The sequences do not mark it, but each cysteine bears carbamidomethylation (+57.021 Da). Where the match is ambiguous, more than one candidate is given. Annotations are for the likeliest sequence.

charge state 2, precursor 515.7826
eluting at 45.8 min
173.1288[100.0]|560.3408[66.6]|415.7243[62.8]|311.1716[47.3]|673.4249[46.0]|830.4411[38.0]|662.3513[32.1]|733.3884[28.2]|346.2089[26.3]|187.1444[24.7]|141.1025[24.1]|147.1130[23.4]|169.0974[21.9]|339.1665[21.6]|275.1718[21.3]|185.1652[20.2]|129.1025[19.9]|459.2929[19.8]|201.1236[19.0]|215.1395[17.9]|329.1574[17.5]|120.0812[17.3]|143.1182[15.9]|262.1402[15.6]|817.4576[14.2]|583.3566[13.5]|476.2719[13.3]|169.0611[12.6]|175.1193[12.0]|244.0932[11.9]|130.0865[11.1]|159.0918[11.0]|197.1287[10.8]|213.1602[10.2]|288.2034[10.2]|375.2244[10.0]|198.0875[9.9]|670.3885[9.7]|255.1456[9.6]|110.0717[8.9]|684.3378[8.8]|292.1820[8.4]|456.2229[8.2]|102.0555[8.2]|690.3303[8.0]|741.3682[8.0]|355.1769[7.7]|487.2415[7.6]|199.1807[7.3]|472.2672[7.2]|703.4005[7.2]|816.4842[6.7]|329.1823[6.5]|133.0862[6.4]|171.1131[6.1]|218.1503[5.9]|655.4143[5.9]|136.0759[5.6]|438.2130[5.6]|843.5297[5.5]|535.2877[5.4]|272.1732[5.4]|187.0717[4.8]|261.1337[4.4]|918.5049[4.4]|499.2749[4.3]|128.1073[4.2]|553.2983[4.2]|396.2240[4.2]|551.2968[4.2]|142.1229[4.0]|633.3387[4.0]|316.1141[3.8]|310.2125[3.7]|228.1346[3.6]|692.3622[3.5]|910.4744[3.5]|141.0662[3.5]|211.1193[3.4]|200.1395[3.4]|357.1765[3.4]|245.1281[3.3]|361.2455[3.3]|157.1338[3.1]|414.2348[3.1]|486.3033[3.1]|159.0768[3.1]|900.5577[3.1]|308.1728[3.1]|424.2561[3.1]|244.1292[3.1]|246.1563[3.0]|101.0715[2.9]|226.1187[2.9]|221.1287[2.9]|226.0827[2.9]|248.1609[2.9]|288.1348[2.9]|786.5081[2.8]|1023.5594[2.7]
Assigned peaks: 173.1288 (a2), 415.7243 (y7^2+), 830.4411 (y7), 662.3513 (y5), 733.3884 (y6), 147.1130 (y1), 129.1025 (y1-H2O), 201.1236 (b2), 262.1402 (y2), 476.2719 (y4), 130.0865 (y1-NH3), 159.0918 (W immonium), 375.2244 (y3), 684.3378 (PAWTLD internal), 456.2229 (PAWT internal), 355.1769 (PAW internal), 472.2672 (y8^2+), 244.1292 (y2-H2O)
Candidate peptides:
1) SIPAWTLDK, probability 0.99
Modifications: none; Elemental formula: C48H75N11O14; Mass error: +1.1 ppm; Bonds covered: 8 of 8; Residues the ladder does not order: none
Likely interfering peptide: EGGLLTLAGAK (2+, m/z 515.30): 187.0717 (b2), 218.1503 (y2), 244.0932 (b3), 275.1718 (y3), 346.2089 (y4), 357.1765 (b4), 459.2929 (y5), 560.3408 (y6), 673.4249 (y7), 786.5081 (y8), 843.5297 (y9), 900.5577 (y10)

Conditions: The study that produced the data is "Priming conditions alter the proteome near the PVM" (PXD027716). The sample is from Mus musculus. Sample details: strain: T. gondii ME49 expressing GFP and luciferase; material: bone marrow-derived dendritic cells; treatment: Toxoplasma gondii infection; time: 2 h post-infection. Cleavage enzyme: trypsin. Recorded with HCD fragmentation (instrument: Q Exactive HF).